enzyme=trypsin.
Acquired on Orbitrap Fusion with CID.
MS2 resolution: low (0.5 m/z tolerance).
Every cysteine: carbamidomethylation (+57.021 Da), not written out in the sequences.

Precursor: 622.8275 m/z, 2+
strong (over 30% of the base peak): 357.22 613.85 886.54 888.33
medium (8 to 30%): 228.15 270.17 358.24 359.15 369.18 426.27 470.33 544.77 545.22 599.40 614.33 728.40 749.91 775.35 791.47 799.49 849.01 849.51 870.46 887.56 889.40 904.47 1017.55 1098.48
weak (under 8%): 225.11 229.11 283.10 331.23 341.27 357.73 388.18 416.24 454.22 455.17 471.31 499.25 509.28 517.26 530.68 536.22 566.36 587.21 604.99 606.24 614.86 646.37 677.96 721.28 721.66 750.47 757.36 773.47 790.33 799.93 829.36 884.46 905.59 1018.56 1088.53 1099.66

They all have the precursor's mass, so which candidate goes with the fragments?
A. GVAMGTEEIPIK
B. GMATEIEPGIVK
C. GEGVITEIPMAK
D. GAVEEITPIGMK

A, peptide GVAMGTEEIPIK.

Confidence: 0.99
What each peak is: 357.22: y3, 470.33: y4, 599.40: y5, 728.40: y6, 886.54: y8, 1017.55: y9, 509.28: y9++, 1088.53: y10, 544.77: y10++, 228.15: b3, 359.15: b4, 416.24: b5, 517.26: b6, 646.37: b7, 775.35: b8, 888.33: b9, 1098.48: b11, 341.27: b4-H2O, 499.25: b6-H2O, 757.36: b8-H2O, 870.46: b9-H2O, 331.23: a4, 388.18: a5, 613.85: p-H2O++, 471.31: y4 isotope, 887.56: y8 isotope, 889.40: b9 isotope, 1018.56: y9 isotope, 1099.66: b11 isotope